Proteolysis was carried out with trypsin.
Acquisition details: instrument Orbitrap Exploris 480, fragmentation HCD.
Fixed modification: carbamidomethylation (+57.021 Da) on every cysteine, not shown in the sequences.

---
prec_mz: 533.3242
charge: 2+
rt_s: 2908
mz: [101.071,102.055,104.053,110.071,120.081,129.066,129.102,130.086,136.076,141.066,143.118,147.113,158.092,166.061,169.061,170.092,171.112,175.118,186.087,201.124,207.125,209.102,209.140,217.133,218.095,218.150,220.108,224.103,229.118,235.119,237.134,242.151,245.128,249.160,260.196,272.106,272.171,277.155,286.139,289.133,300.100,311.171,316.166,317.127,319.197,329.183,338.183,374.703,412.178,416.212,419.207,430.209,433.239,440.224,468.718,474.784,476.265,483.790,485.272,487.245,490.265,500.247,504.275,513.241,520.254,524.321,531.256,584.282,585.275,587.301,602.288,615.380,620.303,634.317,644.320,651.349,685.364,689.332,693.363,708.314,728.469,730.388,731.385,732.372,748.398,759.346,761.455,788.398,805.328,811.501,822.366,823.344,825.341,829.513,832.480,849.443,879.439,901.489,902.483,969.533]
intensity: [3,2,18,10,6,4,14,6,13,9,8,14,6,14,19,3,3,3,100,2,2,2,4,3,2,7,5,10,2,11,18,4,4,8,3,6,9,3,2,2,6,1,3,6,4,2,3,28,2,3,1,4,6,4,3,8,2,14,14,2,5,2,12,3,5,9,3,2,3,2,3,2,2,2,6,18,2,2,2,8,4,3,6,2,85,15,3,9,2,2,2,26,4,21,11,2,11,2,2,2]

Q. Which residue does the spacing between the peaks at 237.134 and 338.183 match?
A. Here the gap is 101.049, a match for threonine (T) with its residue mass of 101.048.

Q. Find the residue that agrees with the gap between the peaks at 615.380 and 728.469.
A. That is a gap of 113.089, so it matches leucine or isoleucine (L/I) (residue mass 113.084).

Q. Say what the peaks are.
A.
y(1) +K 147.113
y(2) +L 260.196
y(5) +NQL 615.380
y(6) +I 728.469
y(7) +T 829.513
y(8)²⁺ +H 483.790
b(2) +VH 237.134
b(3) +T 338.183
b(6) +INQ 693.363
y(1)-H2O 129.102
y(1)-NH3 130.086
y(7)-H2O 811.501
y(8)-H2O²⁺ 474.784
b(4)-H2O²⁺ 217.133
a(2) 209.140
parent-H2O²⁺ 524.321
immonium Q 101.071
immonium H 110.071

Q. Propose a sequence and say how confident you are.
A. VHTINQLLK 99%
Probable co-eluting peptide: AGLNGMTM[Oxidation]PR (2+, m/z 532.25): b(2) 129.066, y(1) 175.118, b(3) 242.151, y(2) 272.171, y(3) 419.207, y(4) 520.254, y(6) 708.314